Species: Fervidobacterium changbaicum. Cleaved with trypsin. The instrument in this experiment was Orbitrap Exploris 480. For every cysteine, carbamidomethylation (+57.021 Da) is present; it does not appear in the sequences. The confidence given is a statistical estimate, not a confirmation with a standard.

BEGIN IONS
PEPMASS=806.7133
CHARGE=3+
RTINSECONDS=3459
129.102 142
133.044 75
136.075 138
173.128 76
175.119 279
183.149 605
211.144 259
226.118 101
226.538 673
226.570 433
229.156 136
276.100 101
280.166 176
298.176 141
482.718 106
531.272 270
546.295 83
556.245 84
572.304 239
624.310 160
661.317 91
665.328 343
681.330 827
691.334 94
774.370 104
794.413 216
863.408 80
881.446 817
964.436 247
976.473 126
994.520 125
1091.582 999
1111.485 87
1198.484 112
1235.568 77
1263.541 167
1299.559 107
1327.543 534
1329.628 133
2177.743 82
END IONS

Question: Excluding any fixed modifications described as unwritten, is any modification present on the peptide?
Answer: Yep: oxidation on M9.

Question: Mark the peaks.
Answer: 175.12 (y1), 624.31 (y6), 681.33 (y7), 794.41 (y8), 881.45 (y9), 994.52 (y10), 1091.58 (y11), 546.30 (y11(2+)), 691.33 (b5), 964.44 (b8), 482.72 (b8(2+)), 556.25 (b9(2+)), 1327.54 (b11), 774.37 (b6-H2O), 1263.54 (b11-CH4SO), 183.15 (int. PI-CO), 211.14 (int. PI), 280.17 (int. PIS-H2O), 298.18 (int. PIS), 136.08 (Imm-Y)

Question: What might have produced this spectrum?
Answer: IYREETGDM(+15.99)SEPISIGGGTYAR
P(correct): 99%

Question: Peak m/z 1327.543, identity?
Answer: The peak at m/z 1327.543 belongs to b11, i.e. the first 11 residues (IYREETGDMSE), charge 1+.